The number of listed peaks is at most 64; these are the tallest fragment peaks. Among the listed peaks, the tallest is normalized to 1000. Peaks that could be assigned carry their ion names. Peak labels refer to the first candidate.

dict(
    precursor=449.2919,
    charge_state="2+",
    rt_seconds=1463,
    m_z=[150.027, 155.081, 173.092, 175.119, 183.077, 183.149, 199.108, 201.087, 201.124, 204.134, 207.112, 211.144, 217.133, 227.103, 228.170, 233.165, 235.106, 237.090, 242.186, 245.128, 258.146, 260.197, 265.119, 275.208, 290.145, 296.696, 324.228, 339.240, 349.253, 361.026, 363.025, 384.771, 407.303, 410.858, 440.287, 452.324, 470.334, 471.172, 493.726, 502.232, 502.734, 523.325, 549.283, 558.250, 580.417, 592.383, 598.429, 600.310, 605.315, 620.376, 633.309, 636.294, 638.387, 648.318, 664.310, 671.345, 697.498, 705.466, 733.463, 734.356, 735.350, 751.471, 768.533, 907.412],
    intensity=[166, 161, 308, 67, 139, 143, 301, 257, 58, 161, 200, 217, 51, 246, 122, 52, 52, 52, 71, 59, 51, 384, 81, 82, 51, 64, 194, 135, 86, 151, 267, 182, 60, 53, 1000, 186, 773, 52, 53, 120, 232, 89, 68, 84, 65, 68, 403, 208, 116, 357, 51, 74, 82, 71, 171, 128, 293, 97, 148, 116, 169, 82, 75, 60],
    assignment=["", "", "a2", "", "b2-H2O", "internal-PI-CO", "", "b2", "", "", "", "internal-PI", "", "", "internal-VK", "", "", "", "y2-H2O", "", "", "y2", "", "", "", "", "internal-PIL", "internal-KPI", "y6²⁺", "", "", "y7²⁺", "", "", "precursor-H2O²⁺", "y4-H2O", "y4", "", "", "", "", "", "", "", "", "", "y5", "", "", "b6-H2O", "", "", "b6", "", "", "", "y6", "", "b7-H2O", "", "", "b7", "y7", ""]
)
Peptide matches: {"EAVKPILK": "99%"}
Modified residues: none; Calculated monoisotopic mass: 896.5695 Da; Explained intensity: 55%; Bond coverage: 6 of 7; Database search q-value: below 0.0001; From protein: Heterodisulfide reductase subunit B (aq_392, O66713); Protein positions: 171-178; Taxon: Aquifex aeolicus; Neutral mass: 896.569 Da; Stretches of unproven order: P5-I6

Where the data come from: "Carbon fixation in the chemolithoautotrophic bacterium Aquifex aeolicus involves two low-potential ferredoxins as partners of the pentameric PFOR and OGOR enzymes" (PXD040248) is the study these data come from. Material from Aquifex aeolicus was analysed. Conditions of this sample: strain: VF5; material: cells; medium: SME mineral medium with thiosulfate under H2/CO2; time: late exponential phase; extract: total protein extract (5% SDS), S-Trap digestion. Proteolytic enzyme: trypsin. Fragmentation by HCD; spectra measured on Q Exactive.